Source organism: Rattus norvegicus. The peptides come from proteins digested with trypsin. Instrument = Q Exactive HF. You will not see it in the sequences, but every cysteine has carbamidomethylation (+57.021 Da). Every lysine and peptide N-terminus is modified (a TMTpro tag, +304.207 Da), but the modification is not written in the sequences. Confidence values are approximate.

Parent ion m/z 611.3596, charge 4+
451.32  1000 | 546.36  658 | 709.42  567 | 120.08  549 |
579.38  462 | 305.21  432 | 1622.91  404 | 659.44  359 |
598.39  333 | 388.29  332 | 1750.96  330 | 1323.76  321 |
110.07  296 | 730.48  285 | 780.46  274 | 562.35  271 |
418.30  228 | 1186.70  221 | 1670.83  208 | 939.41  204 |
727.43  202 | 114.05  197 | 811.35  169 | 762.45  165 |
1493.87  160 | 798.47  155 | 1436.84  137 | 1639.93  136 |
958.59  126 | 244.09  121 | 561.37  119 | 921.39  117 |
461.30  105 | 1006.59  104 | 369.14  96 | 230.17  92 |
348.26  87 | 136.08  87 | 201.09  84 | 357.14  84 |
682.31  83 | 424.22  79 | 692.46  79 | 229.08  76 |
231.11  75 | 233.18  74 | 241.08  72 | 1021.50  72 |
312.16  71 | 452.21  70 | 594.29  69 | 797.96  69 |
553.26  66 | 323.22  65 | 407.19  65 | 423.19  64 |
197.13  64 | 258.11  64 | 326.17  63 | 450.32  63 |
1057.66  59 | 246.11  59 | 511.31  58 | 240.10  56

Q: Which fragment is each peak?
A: y1 +K 451.32 | y2 +Q 579.38 | y3 +I 692.46 | y6 +GEQ 1006.59 | b1 +L 418.30 | b2 +Q 546.36 | b3 +L 659.44 | b4 +A 730.48 | b6 +LD 958.59 | b7 +V 1057.66 | b8 +E 1186.70 | b9 +H 1323.76 | b10 +L 1436.84 | b11 +G 1493.87 | b12 +E 1622.91 | b13 +Q 1750.96 | y2-H2O 561.37 | y2-NH3 562.35 | int(EQ-H2O) 240.10 | int(EQ) 258.11 | imm. H 110.07 | intact tag 305.21

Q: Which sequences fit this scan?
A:
  LQLALDVEHLGEQIQK	confident

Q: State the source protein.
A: Conserved oligomeric Golgi complex subunit 2 (Cog2, A6KJ08), residues 685 to 700.

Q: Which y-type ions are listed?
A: y1, y2, y3 and y6.